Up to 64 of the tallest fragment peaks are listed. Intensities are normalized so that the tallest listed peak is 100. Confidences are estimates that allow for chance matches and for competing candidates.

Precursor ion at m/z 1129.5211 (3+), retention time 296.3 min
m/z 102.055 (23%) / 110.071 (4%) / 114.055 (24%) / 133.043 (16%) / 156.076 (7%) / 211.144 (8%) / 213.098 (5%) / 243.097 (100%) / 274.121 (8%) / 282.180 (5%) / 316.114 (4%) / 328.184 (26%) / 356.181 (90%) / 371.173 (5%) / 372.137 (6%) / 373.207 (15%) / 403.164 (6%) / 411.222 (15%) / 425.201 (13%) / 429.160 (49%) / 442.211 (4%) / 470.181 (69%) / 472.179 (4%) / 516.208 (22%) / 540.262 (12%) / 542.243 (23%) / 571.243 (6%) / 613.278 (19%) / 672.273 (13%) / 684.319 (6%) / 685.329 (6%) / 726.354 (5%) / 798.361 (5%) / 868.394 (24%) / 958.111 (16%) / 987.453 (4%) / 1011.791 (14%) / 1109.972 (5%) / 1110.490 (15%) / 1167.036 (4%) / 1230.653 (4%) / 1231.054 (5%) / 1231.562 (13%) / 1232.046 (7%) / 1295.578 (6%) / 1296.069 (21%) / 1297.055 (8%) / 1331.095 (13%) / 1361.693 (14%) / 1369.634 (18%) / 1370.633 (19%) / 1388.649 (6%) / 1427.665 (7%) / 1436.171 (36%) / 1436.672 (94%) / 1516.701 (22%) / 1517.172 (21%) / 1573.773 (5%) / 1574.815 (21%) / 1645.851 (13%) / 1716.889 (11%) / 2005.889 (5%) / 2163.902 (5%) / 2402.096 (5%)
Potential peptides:
1. [Acetyl]-AELC[Carbamidomethyl]PLAEELSC[Carbamidomethyl]SIC[Carbamidomethyl]LEPFKEPVTTPC[Carbamidomethyl]GH - very likely, 90%
Modified residues: acetylation on the N-terminus, carbamidomethylation on C4, carbamidomethylation on C12, carbamidomethylation on C15 and carbamidomethylation on C27; Calculated monoisotopic mass: 3385.5339 Da; Error: +2.2 ppm; Matched intensity: 65%; Measured neutral mass: 3385.541 Da
Explained peaks: {"102.055": "E immonium", "110.071": "H immonium", "114.055": "b1", "133.043": "C(cam) immonium", "156.076": "y1", "211.144": "internal-PL", "213.098": "y2", "243.097": "b2", "274.121": "internal-LC[Carbamidomethyl]", "282.180": "internal-PLA", "328.184": "a3", "356.181": "b3", "371.173": "internal-LC[Carbamidomethyl]P", "403.164": "internal-ELC[Carbamidomethyl]", "411.222": "internal-PLAE", "442.211": "internal-C[Carbamidomethyl]PLA", "470.181": "y4", "516.208": "b4", "540.262": "internal-PLAEE", "672.273": "y6", "685.329": "y12²⁺", "726.354": "b6", "868.394": "y8", "1231.054": "y21²⁺", "1231.562": "y21²⁺+i", "1295.578": "y22²⁺", "1331.095": "y23²⁺", "1369.634": "y12", "1370.633": "y12+i", "1427.665": "y25-NH3²⁺", "1436.171": "y25²⁺", "1436.672": "y25²⁺+i"}

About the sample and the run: Sample source (organism): Homo sapiens. Sample conditions: fraction: 10. Which fragmentation method? HCD.